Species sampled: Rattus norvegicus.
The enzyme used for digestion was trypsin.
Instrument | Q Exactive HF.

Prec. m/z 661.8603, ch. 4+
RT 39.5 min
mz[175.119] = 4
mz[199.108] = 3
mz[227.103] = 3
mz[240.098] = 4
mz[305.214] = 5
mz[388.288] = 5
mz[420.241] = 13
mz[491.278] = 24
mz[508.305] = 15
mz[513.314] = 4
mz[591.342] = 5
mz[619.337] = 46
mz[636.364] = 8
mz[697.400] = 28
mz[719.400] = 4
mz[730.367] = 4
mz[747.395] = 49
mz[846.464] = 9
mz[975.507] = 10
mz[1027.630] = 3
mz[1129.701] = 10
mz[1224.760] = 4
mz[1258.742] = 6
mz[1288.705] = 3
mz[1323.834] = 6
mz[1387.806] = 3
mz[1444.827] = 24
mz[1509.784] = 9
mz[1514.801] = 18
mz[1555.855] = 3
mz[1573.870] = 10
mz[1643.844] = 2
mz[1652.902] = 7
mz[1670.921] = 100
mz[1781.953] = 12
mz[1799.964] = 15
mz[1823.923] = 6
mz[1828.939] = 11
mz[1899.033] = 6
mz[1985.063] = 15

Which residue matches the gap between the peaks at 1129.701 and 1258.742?
The difference is 129.041, which corresponds to glutamate (E), residue mass 129.043.

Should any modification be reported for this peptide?
Affirmative: a TMTpro tag on the N-terminus and a TMTpro tag on K12.

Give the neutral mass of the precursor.
Subtract 1.00728 from the m/z and multiply the result by 4: 2643.412 Da.

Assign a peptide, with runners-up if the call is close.
(tmtpro)-DAQQVEPEGQEK(tmtpro)PSPAAVR
Posterior probability: 0.99

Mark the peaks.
{"y1": 175.12, "internal EP-28": 199.11, "internal EP": 227.10, "intact tag": 305.21, "b1": 420.24, "b2": 491.28, "y5": 513.31, "a3": 591.34, "b3": 619.34, "y7": 697.40, "a4": 719.40, "b4-17": 730.37, "b4": 747.40, "b5": 846.46, "b6": 975.51, "y8": 1129.70, "y9": 1258.74, "y13-17": 1652.90}

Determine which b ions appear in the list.
b1, b2, b3, b4, b5 and b6.

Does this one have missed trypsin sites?
No, none.